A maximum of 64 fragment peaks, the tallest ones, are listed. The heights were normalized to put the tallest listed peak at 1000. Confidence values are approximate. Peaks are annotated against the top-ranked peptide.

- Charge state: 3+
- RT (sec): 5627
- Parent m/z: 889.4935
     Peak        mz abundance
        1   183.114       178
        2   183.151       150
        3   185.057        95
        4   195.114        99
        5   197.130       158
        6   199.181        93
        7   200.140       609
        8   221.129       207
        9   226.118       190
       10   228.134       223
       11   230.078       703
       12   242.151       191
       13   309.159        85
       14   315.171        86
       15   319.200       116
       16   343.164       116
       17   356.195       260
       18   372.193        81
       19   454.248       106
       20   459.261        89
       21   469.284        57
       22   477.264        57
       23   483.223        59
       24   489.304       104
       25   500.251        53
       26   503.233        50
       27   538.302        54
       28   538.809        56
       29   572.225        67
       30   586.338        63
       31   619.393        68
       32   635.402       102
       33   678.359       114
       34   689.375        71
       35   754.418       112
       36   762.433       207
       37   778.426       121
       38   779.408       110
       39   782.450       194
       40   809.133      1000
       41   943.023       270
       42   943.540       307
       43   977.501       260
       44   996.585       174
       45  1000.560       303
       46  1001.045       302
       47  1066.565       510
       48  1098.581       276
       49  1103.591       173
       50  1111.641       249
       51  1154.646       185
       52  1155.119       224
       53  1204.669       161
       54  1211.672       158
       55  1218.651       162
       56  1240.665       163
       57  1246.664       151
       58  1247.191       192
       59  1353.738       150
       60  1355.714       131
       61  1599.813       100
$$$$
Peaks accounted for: 619.393 -> y5, 782.450 -> y6 +Y, 1240.665 -> y10, 1353.738 -> y11 +I, 454.248 -> b8++, 1103.591 -> b10 +PV, 778.426 -> b14++, 943.023 -> b17++ +SEL, 1246.664 -> b22++, 1111.641 -> y19-H2O++
ID: (+42.01)-AEPSPARRPVPLIESELYFLIAR [90%]
Modifications: acetylation on the N-terminus
Precursor error: -0.2 ppm
Explained intensity: 15%
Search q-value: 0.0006
From protein: Bromodomain and WD repeat-containing protein 1 (Brwd1, Q921C3)
Taxon: Mus musculus
Neutral mass: 2665.459 Da

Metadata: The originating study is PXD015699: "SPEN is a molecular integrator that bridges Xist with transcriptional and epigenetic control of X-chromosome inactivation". The sample was sourced from Mus musculus. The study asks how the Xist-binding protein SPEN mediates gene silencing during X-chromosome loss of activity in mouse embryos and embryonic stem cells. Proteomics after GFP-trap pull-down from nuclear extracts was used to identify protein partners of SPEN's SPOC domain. Experimental condition: material: nuclear extract; extract: GFP-trap immunoprecipitate. Proteins were proteolysed with trypsin. Measured on Q Exactive HF-X (HCD).